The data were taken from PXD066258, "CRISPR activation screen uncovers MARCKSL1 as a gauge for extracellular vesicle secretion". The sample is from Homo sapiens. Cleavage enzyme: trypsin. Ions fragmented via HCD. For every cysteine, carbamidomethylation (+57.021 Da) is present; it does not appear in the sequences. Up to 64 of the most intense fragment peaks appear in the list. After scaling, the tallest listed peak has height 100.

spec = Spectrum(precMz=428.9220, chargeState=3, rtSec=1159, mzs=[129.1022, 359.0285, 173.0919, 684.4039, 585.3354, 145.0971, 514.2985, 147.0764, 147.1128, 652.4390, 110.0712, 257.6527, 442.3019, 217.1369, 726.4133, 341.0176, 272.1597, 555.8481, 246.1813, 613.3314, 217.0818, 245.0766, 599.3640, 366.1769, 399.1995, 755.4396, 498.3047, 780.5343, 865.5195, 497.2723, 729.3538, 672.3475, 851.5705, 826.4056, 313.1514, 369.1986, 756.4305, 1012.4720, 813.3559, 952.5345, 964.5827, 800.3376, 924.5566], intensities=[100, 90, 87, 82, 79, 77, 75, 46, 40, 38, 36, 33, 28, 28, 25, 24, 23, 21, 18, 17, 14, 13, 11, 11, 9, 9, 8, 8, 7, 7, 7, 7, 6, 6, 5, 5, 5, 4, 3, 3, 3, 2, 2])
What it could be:
- SSGTTAKPLPVVK - very high, 99%
Mods: none
Molecular formula: C57H101N15O18
Monoisotopic mass: 1283.7449 Da
Precursor mass error: -0.6 ppm
Cleavages seen: 8 of 12
From protein: Zinc finger protein 318 (ZNF318, Q5VUA4)
Protein positions: 1381-1393
Taxon: Homo sapiens
Peak labels:
y(1)	147.1128
y(2)	246.1813
y(4)	442.3019
y(6)	652.4390
y(7)	780.5343
y(8)	851.5705
y(11)²⁺	555.8481
y(12)²⁺	599.3640
y(1)-H2O	129.1022
a(2)	147.0764